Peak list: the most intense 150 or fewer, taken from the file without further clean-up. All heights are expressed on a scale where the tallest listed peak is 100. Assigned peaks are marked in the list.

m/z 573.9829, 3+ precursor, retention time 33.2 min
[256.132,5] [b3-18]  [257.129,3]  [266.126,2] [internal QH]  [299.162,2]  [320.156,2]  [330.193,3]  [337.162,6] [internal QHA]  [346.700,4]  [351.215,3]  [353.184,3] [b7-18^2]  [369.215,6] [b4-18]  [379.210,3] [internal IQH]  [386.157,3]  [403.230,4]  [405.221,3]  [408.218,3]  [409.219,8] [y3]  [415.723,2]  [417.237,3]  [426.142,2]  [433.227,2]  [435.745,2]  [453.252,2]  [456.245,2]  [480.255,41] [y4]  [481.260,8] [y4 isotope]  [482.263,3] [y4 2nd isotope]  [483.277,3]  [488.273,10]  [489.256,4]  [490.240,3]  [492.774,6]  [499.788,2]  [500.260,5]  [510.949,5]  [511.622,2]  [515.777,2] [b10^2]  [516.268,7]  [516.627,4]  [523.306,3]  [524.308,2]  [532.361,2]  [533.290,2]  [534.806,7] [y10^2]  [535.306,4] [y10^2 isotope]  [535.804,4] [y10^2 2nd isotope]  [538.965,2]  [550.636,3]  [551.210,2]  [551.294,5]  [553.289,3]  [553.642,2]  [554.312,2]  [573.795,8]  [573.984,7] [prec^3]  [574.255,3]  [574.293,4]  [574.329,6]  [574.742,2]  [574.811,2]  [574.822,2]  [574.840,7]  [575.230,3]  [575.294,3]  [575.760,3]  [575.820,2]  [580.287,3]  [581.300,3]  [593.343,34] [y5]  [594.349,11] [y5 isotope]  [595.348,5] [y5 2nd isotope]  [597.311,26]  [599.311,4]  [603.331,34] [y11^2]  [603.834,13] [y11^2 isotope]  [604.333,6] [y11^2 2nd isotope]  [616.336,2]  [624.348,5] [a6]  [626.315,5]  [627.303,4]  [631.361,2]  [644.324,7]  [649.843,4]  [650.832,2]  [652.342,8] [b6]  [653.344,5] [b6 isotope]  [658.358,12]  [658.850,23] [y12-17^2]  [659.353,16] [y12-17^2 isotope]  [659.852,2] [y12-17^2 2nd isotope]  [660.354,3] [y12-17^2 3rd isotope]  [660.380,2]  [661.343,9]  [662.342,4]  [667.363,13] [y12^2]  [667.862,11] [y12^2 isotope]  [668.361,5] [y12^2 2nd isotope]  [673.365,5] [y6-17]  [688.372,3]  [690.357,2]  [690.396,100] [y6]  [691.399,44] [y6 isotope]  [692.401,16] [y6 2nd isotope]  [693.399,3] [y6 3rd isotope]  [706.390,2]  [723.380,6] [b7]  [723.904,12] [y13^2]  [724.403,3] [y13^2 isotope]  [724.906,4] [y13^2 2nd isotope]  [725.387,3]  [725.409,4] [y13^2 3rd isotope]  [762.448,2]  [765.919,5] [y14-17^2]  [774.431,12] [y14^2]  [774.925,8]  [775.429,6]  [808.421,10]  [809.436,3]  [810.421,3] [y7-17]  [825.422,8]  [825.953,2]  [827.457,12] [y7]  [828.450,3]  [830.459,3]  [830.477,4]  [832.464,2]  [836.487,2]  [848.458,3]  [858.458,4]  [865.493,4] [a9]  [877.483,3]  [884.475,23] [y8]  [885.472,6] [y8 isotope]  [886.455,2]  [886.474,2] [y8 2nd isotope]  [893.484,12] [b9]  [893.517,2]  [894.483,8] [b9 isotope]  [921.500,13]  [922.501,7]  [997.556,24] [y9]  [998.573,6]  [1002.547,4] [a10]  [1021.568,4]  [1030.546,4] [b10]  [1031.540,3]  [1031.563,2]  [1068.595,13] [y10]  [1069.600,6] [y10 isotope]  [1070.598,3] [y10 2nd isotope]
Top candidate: ATTIQHALGHPLAYAR
Reliability: high, 99%
Mods: none | Formula: C77H122N24O21 | Precursor error: +3.0 ppm | Share of listed intensity explained: 63% | Cleavages seen: 12 of 15 | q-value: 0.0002 | Order taken from the database: A1-T2, Y14-R16

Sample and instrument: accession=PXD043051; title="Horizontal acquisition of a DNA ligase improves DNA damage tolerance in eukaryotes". The sample derives from Adineta vaga. Cleavage enzyme: trypsin. Spectra from timsTOF Pro.